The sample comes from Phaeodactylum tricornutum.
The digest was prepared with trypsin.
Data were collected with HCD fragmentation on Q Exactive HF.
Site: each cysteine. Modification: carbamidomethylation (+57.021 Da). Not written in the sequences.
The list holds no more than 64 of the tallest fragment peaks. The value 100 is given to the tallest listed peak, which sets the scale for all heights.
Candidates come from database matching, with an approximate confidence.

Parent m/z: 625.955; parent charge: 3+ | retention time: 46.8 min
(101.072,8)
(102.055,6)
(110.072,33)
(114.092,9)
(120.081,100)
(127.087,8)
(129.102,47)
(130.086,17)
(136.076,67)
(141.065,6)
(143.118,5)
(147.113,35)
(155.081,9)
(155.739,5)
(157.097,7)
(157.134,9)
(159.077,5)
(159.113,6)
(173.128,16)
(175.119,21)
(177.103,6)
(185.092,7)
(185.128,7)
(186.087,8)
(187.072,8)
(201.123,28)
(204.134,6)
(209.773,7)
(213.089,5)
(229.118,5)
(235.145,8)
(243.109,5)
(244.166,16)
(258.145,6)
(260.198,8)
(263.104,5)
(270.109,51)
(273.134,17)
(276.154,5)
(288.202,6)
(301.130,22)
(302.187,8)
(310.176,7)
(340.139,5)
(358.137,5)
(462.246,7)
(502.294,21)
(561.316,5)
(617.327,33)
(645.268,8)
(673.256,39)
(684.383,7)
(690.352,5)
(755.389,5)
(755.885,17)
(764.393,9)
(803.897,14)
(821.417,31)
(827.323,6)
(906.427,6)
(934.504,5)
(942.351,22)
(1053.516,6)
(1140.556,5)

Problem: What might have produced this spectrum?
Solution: HYGEGEPGDLGFDGGQLK 99%

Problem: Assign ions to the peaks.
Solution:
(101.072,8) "immonium Q"
(102.055,6) "immonium E"
(110.072,33) "immonium H"
(114.092,9) "unassigned"
(120.081,100) "immonium F"
(127.087,8) "internal-PG-CO"
(129.102,47) "y1-H2O"
(130.086,17) "y1-NH3"
(136.076,67) "immonium Y"
(141.065,6) "unassigned"
(143.118,5) "unassigned"
(147.113,35) "y1"
(155.081,9) "internal-PG"
(155.739,5) "unassigned"
(157.097,7) "unassigned"
(157.134,9) "unassigned"
(159.077,5) "internal-GE-CO"
(159.113,6) "unassigned"
(173.128,16) "unassigned"
(175.119,21) "unassigned"
(177.103,6) "unassigned"
(185.092,7) "unassigned"
(185.128,7) "unassigned"
(186.087,8) "internal-GQ"
(187.072,8) "internal-GE"
(201.123,28) "internal-DL-CO"
(204.134,6) "unassigned"
(209.773,7) "unassigned"
(213.089,5) "unassigned"
(229.118,5) "internal-DL"
(235.145,8) "unassigned"
(243.109,5) "internal-GGQ"
(244.166,16) "unassigned"
(258.145,6) "unassigned"
(260.198,8) "y2"
(263.104,5) "internal-FD"
(270.109,51) "internal-PGD"
(273.134,17) "a2"
(276.154,5) "unassigned"
(288.202,6) "unassigned"
(301.130,22) "b2"
(302.187,8) "unassigned"
(310.176,7) "unassigned"
(340.139,5) "b3-H2O"
(358.137,5) "internal-DGGQ"
(462.246,7) "unassigned"
(502.294,21) "y5"
(561.316,5) "unassigned"
(617.327,33) "y6"
(645.268,8) "a6"
(673.256,39) "b6"
(684.383,7) "unassigned"
(690.352,5) "unassigned"
(755.389,5) "unassigned"
(755.885,17) "unassigned"
(764.393,9) "y7"
(803.897,14) "unassigned"
(821.417,31) "y8"
(827.323,6) "b8"
(906.427,6) "unassigned"
(934.504,5) "y9"
(942.351,22) "b9"
(1053.516,6) "unassigned"
(1140.556,5) "unassigned"

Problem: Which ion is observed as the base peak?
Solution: The m/z 120.081 peak is immonium F, meaning the immonium ion of phenylalanine.

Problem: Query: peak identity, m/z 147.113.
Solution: m/z 147.113 is y1: the last residue (K), charge 1+.